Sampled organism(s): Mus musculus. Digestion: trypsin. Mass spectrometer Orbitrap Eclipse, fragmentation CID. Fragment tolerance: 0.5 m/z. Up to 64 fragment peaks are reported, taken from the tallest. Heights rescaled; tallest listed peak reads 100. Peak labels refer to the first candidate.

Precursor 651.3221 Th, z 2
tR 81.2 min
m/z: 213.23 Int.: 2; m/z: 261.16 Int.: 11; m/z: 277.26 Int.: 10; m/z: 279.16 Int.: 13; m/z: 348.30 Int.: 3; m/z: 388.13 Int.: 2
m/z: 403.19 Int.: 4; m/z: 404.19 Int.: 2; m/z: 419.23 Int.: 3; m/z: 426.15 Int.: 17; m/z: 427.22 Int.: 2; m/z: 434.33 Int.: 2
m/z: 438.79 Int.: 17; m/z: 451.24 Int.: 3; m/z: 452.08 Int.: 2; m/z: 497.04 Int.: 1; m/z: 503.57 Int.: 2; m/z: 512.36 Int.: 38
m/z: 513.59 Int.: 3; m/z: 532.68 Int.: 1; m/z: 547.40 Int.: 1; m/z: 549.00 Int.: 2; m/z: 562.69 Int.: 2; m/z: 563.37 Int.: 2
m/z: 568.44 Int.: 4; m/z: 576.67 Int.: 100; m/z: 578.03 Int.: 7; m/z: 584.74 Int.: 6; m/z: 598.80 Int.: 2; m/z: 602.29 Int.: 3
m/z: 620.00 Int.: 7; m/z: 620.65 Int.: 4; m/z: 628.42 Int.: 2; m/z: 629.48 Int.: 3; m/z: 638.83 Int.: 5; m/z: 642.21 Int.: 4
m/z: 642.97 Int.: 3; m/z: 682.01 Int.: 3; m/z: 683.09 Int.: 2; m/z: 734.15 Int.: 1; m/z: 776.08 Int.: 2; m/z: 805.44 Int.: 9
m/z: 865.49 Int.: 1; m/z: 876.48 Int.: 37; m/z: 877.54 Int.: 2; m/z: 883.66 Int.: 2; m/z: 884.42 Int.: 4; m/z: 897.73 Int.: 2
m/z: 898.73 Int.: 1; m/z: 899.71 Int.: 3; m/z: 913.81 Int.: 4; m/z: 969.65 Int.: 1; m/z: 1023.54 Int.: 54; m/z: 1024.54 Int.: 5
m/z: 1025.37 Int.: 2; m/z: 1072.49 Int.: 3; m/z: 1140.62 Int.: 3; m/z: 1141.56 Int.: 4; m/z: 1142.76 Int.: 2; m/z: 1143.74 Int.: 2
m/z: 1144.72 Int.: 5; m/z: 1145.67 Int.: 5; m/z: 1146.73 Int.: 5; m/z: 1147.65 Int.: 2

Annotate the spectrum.
279.16  y2
426.15  y3
434.33  b1
805.44  b5
876.48  b6
1023.54  b7
261.16  y2-H2O
602.29  b3-H2O
427.22  y3 isotope
877.54  b6 isotope
1024.54  b7 isotope

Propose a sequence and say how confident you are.
(tmtpro)-ESVNAAFEM - almost certain

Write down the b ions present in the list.
b1, b5, b6 and b7.

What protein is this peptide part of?
Enoyl-CoA hydratase, mitochondrial (Echs1, Q8BH95), residues 242 to 250.

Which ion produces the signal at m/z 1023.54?
It is b7 at m/z 1023.54: the first 7 residues (ESVNAAF), charge 1+.